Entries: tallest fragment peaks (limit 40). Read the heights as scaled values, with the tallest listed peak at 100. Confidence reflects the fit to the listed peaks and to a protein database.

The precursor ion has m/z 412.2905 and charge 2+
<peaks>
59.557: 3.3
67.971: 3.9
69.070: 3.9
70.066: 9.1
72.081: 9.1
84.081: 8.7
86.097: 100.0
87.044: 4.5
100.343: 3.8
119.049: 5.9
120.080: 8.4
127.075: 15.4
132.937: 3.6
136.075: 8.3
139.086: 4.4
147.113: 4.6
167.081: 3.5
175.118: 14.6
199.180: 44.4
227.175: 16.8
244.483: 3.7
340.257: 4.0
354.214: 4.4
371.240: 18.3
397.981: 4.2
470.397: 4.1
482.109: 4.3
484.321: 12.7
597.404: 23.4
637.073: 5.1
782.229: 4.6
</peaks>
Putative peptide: LLILPVR [firm, 98%]
Calculated mass: 822.5691 Da; Bonds covered: 4 of 6; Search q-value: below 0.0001; Measured neutral mass: 822.566 Da; Residues the ladder does not order: P5-V6
Interpreted peaks:
70.07  imm P
72.08  imm V
86.10  imm L/I
175.12  y1
199.18  a2
227.18  b2
340.26  b3
354.21  y3-NH3
371.24  y3
484.32  y4
597.40  y5

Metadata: The sample was sourced from Nitrospira moscoviensis. Sample conditions: run type: fraction series; strain: M-1; genome: NZ_CP011801.1; material: cells; medium: NOB mineral salts medium with nitrite; setting: membrane bioreactor, steady state; extract: soluble protein fraction, high pH reversed-phase fractionated; fraction: high pH fraction 8. The digestion used trypsin. Analysis was carried out on Q Exactive.